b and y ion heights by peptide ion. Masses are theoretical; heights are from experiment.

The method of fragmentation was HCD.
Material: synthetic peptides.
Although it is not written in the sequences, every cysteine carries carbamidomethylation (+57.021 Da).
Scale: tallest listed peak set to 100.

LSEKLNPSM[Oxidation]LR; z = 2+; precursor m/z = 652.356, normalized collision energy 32
[175.119, 24%] (y1+)
[201.123, 18%] (b2+)
[288.203, 5%] (y2+)
[330.166, 9%] (b3+)
[435.238, 3%] (y3+)
[435.240, 3%] (b8++)
[458.261, 19%] (b4+)
[487.776, 33%] (y8++)
[522.270, 6%] (y4+)
[552.298, 19%] (y9++)
[571.345, 37%] (b5+)
[595.814, 29%] (y10++)
[619.323, 100%] (y5+)
[685.388, 25%] (b6+)
[733.366, 86%] (y6+)
[782.441, 53%] (b7+)
[846.450, 65%] (y7+)
[974.545, 12%] (y8+)
[1103.588, 6%] (y9+)
[1129.592, 3%] (b10+)

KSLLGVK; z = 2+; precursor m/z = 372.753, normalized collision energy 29
[147.113, 66%] (y1+)
[216.134, 3%] (b2+)
[246.181, 13%] (y2+)
[303.203, 42%] (y3+)
[416.287, 29%] (y4+)
[442.302, 12%] (b4+)
[499.324, 9%] (b5+)
[529.371, 25%] (y5+)
[598.392, 13%] (b6+)
[616.403, 100%] (y6+)

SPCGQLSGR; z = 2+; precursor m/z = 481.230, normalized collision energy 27
[175.119, 2%] (y1+)
[185.092, 16%] (b2+)
[232.140, 5%] (y2+)
[280.661, 1%] (y5++)
[319.172, 16%] (y3+)
[345.123, 9%] (b3+)
[389.187, 28%] (y7++)
[402.144, 3%] (b4+)
[432.257, 19%] (y4+)
[437.714, 100%] (y8++)
[530.203, 4%] (b5+)
[560.315, 9%] (y5+)
[617.337, 44%] (y6+)
[643.287, 2%] (b6+)
[730.319, 1%] (b7+)
[777.367, 39%] (y7+)
[787.340, 1%] (b8+)
[874.420, 1%] (y8+)

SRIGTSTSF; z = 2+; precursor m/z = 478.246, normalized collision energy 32
[166.086, 100%] (y1+)
[244.140, 9%] (b2+)
[253.118, 39%] (y2+)
[515.294, 17%] (b5+)
[602.326, 18%] (b6+)
[703.373, 34%] (b7+)
[790.405, 35%] (b8+)

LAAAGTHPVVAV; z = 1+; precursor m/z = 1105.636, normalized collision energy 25
[484.313, 17%] (y5+)
[485.272, 3%] (b6+)
[621.372, 18%] (y6+)
[622.331, 100%] (b7+)
[719.383, 4%] (b8+)
[722.420, 4%] (y7+)
[779.441, 9%] (y8+)
[818.452, 34%] (b9+)
[850.478, 9%] (y9+)
[917.520, 71%] (b10+)
[921.515, 9%] (y10+)
[988.557, 51%] (b11+)

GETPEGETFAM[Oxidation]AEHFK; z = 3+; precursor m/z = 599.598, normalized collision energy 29
[147.113, 4%] (y1+)
[187.071, 43%] (b2+)
[288.119, 20%] (b3+)
[294.181, 11%] (y2+)
[385.172, 3%] (b4+)
[389.681, 4%] (y6++)
[425.200, 9%] (y7++)
[431.240, 8%] (y3+)
[498.734, 4%] (y8++)
[514.214, 6%] (b5+)
[549.258, 2%] (y9++)
[560.283, 6%] (y4+)
[631.320, 14%] (y5+)
[642.290, 16%] (y11++)
[706.811, 15%] (y12++)
[755.338, 100%] (y13++)
[778.355, 15%] (y6+)
[805.861, 28%] (y14++)
[849.392, 18%] (y7+)
[996.461, 6%] (y8+)
[1097.508, 6%] (y9+)
[1283.573, 5%] (y11+)
[1412.615, 2%] (y12+)

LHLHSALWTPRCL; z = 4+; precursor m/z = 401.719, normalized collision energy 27
[132.102, 12%] (y1+)
[251.150, 20%] (b2+)
[273.147, 14%] (y4++)
[292.133, 2%] (y2+)
[294.666, 7%] (b5++)
[320.180, 2%] (b8+++)
[330.185, 21%] (b6++)
[364.234, 4%] (b3+)
[386.727, 12%] (b7++)
[448.234, 12%] (y3+)
[479.767, 2%] (b8++)
[545.286, 100%] (y4+)
[659.362, 19%] (b6+)
[772.446, 17%] (b7+)

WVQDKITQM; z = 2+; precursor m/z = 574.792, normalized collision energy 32
[150.058, 44%] (y1+)
[278.117, 11%] (y2+)
[286.155, 53%] (b2+)
[379.165, 17%] (y3+)
[414.214, 12%] (b3+)
[620.344, 20%] (y5+)
[735.371, 40%] (y6+)
[770.420, 17%] (b6+)
[863.429, 79%] (y7+)
[871.467, 100%] (b7+)
[962.498, 31%] (y8+)

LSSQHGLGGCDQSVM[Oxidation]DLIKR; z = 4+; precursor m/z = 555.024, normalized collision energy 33
[175.119, 34%] (y1+)
[201.123, 37%] (b2+)
[265.195, 6%] (y4++)
[303.214, 24%] (y2+)
[305.651, 2%] (b6++)
[322.708, 5%] (y5++)
[362.193, 2%] (b7++)
[396.226, 21%] (y6++)
[416.298, 24%] (y3+)
[419.214, 3%] (b9++)
[445.760, 20%] (y7++)
[460.892, 5%] (y11+++)
[489.276, 37%] (y8++)
[499.230, 3%] (b10++)
[529.382, 28%] (y4+)
[553.305, 18%] (y9++)
[556.743, 7%] (b11++)
[601.294, 41%] (y16+++)
[610.294, 23%] (b6+)
[610.819, 23%] (y10++)
[620.772, 2%] (b12++)
[643.980, 2%] (y17+++)
[644.409, 34%] (y5+)
[664.288, 7%] (b13++)
[672.991, 33%] (y18+++)
[690.834, 6%] (y11++)
[702.002, 100%] (y19+++)
[719.345, 11%] (y12++)
[723.378, 11%] (b7+)
[747.856, 30%] (y13++)
[780.400, 4%] (b8+)
[791.444, 55%] (y6+)
[804.398, 7%] (y14++)
[832.908, 27%] (y15++)
[837.421, 6%] (b9+)
[890.513, 19%] (y7+)
[901.438, 17%] (y16++)
[977.545, 21%] (y8+)
[997.452, 3%] (b10+)
[1105.603, 3%] (y9+)
[1220.630, 3%] (y10+)